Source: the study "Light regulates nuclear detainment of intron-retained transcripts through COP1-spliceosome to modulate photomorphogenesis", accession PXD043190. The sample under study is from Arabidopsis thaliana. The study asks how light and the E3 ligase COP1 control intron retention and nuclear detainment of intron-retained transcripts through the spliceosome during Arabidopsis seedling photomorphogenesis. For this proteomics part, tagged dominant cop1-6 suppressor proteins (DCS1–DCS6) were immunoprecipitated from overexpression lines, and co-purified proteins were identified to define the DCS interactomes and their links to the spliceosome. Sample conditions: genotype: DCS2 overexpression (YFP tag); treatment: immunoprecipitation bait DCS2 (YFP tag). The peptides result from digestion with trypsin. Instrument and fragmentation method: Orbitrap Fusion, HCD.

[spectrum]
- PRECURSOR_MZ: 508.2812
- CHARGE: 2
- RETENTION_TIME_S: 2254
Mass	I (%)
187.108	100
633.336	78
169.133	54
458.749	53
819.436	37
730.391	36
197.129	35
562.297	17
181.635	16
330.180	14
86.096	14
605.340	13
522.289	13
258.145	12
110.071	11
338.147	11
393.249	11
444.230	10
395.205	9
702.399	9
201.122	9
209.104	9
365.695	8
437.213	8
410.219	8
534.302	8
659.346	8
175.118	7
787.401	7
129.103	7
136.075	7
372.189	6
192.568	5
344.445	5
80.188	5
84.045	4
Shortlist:
* VPPVVEHAPA (0.99)
PTMs: none
Mass error: -2.0 ppm
Matched intensity: 71%
Bonds covered: 6 of 9
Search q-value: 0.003
Neutral mass: 1014.548 Da
Peptide ends: one end was not made by the enzyme
Order not fixed by the main ion series: P3-V4, V5-E6, P9-A10
Interpreted peaks:
y2: 187.108
y3: 258.145
y4: 395.205
y8: 819.436
y8^2: 410.219
y9^2: 458.749
b2: 197.129
b4: 393.249
a2: 169.133
internal HA: 209.104
internal EHA: 338.147
internal VEHA: 437.213
internal PPVVE: 522.289
internal PVVEH: 562.297
internal PVVEHA: 633.336
immonium E-18: 84.045
immonium H: 110.071